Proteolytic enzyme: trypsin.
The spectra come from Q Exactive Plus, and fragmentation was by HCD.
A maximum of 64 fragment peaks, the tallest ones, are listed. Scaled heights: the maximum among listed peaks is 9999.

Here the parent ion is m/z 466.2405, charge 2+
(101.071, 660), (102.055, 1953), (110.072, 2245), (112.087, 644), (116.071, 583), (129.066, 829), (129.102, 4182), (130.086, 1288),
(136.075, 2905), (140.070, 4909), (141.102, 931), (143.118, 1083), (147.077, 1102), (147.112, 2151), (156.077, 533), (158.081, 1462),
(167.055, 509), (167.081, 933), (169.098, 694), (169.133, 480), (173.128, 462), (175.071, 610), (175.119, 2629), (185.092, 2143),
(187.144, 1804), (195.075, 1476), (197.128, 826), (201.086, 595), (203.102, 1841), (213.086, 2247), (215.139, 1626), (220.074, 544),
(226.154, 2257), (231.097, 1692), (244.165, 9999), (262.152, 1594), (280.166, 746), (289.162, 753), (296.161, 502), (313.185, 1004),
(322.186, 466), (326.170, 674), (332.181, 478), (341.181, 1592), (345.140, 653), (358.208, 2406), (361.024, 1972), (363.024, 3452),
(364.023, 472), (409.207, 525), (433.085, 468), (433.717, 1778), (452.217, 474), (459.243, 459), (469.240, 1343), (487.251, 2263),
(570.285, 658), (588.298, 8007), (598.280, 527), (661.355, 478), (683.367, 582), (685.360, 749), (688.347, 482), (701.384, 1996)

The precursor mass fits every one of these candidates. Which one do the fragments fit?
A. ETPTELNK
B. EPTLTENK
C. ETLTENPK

Answer: C

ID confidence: 99%
Matched peaks: {"102.055": "a1", "129.102": "y1-H2O", "130.086": "y1-NH3", "147.112": "y1", "187.144": "int(TL-CO)", "197.128": "int(TL-H2O)", "203.102": "a2", "213.086": "b2-H2O", "215.139": "int(TL)", "226.154": "y2-H2O", "231.097": "b2", "244.165": "y2", "326.170": "b3-H2O", "341.181": "y3-NH3", "345.140": "int(TEN)", "358.208": "y3", "469.240": "y4-H2O", "487.251": "y4", "570.285": "y5-H2O", "588.298": "y5", "683.367": "y6-H2O", "701.384": "y6"}